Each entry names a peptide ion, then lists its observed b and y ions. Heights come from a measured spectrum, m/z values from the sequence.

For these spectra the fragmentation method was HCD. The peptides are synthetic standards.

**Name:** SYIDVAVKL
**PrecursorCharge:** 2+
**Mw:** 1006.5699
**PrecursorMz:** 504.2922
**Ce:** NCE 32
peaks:
[132.102, 0.530] "y1"
[251.103, 0.810] "b2"
[260.197, 1.000] "y2"
[359.265, 0.210] "y3"
[379.245, 0.050] "y7(2+)"
[430.302, 0.260] "y4"
[479.214, 0.130] "b4"
[529.371, 0.310] "y5"
[644.398, 0.750] "y6"
[757.482, 0.860] "y7"
[876.483, 0.130] "b8"
$$$$

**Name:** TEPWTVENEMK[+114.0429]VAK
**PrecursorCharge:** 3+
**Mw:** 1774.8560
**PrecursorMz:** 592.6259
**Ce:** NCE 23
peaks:
[147.113, 0.020] "y1"
[218.150, 0.020] "y2"
[231.098, 0.260] "b2"
[317.218, 0.020] "y3"
[467.245, 0.020] "y7(2+)"
[559.356, 0.020] "y4"
[581.300, 0.010] "y9(2+)"
[615.277, 0.010] "b5"
[631.824, 0.030] "y10(2+)"
[690.397, 0.040] "y5"
[724.864, 0.030] "y11(2+)"
[773.390, 1.000] "y12(2+)"
[819.439, 0.020] "y6"
[933.482, 0.020] "y7"
[1062.525, 0.020] "y8"
[1161.593, 0.010] "y9"
[1262.641, 0.020] "y10"
$$$$

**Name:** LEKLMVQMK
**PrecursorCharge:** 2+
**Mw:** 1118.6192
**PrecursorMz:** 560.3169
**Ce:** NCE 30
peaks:
[147.113, 0.310] "y1"
[243.134, 0.310] "b2"
[278.153, 0.200] "y2"
[371.229, 0.090] "b3"
[406.212, 0.180] "y3"
[421.744, 0.020] "b7(2+)"
[439.254, 0.910] "y7(2+)"
[484.313, 0.250] "b4"
[503.775, 0.220] "y8(2+)"
[505.280, 0.250] "y4"
[615.353, 0.080] "b5"
[636.321, 0.650] "y5"
[714.422, 0.080] "b6"
[749.405, 1.000] "y6"
[842.480, 0.080] "b7"
[877.500, 0.710] "y7"
[973.521, 0.060] "b8"
[1006.542, 0.140] "y8"
$$$$

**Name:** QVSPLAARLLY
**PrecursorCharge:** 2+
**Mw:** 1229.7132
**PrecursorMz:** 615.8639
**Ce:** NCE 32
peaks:
[182.081, 0.250] "y1"
[228.134, 0.290] "b2"
[295.165, 0.060] "y2"
[315.166, 0.150] "b3"
[458.784, 0.230] "y8(2+)"
[564.350, 0.070] "y4"
[635.388, 0.250] "y5"
[706.425, 0.420] "y6"
[819.509, 0.200] "y7"
[916.561, 0.870] "y8"
[1003.594, 1.000] "y9"
$$$$